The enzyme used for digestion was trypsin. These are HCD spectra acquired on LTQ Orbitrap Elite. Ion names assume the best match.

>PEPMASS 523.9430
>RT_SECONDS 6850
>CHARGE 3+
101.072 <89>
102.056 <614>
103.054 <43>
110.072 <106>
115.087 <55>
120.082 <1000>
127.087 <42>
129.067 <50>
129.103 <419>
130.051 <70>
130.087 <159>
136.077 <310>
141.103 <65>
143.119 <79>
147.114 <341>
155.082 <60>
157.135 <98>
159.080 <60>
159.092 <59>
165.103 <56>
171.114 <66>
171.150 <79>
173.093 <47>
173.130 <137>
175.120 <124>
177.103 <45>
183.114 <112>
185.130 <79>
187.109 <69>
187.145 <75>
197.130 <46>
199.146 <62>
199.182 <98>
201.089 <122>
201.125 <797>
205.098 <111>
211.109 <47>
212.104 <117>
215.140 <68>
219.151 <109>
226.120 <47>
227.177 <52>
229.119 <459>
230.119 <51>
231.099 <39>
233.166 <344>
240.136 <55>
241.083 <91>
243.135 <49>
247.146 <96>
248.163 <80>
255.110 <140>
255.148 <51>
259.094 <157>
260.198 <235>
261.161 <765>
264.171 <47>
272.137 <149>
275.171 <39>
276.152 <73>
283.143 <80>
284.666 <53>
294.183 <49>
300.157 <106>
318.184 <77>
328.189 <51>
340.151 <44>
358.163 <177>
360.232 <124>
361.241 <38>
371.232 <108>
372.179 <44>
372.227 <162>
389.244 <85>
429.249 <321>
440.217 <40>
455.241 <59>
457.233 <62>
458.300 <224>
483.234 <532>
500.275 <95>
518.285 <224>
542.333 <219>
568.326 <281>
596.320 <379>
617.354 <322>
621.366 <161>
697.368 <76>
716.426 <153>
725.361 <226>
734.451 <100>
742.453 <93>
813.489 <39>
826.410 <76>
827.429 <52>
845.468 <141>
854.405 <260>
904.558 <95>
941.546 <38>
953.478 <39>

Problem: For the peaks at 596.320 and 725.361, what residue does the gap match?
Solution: The separation is 129.041, consistent with glutamate (E) at residue mass 129.043.

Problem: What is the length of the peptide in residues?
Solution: The peptide has 13 residues.

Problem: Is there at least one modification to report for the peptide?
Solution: No modification to report.

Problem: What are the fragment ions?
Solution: y1 = 147.11, y2 = 260.20, y3 = 389.24, y4 = 518.29, y5 = 617.35, y6 = 716.43, y7 = 845.47, b2 = 272.14, b4 = 483.23, b5 = 596.32, b6 = 725.36, b7 = 854.41, b8 = 953.48, y1-H2O = 129.10, y1-NH3 = 130.09, y3-H2O = 371.23, y4-H2O = 500.28, b2-NH3 = 255.11, a4 = 455.24, a5 = 568.33, a6 = 697.37, a7 = 826.41, internal EVV = 328.19, internal EEV-H2O = 340.15, internal EEV = 358.16, internal LEE = 372.18, internal EEVV = 457.23, imm E = 102.06

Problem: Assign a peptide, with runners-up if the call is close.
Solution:
* DRPNLEEVVEELK, 0.99
Looks chimeric with: DLAEVTGAASLIGPGAK, charge 3, m/z 523.96; its peaks: b2 = 229.12, y3 = 275.17, b3 = 300.16, y4 = 372.23, y5 = 429.25, y6 = 542.33, y8 = 742.45, y9 = 813.49, y11 = 941.55